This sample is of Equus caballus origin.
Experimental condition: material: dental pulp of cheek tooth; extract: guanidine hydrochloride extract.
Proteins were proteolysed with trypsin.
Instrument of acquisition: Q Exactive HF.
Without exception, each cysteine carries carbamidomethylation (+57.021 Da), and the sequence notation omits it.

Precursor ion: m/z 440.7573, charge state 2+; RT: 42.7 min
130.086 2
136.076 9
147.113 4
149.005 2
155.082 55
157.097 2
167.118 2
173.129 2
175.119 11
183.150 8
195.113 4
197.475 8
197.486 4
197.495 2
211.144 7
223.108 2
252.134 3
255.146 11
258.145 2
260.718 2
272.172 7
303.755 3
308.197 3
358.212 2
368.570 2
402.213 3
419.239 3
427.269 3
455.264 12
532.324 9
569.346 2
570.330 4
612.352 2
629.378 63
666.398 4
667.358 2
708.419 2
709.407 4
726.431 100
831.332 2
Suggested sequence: GPPPLFPR
How sure: 99%
Alternative assignments: -
Chemical formula: C43H65N11O9
Calculated monoisotopic mass: 879.4967 Da
Mass error: +3.8 ppm
Bonds covered: 6 of 7
Taxon: Equus caballus
Peptide ends: one end was not made by the enzyme
Residues whose order the peaks leave open: G1-P2
Assigned peaks:
  155.082 b2
  167.118 internal PP-CO
  175.119 y1
  183.150 internal PL-CO
  195.113 internal PP
  211.144 internal PL
  252.134 b3
  255.146 y2-NH3
  272.172 y2
  308.197 internal PPL
  358.212 internal PLF
  402.213 y3-NH3
  419.239 y3
  455.264 internal PPLF
  532.324 y4
  612.352 y5-NH3
  629.378 y5
  709.407 y6-NH3
  726.431 y6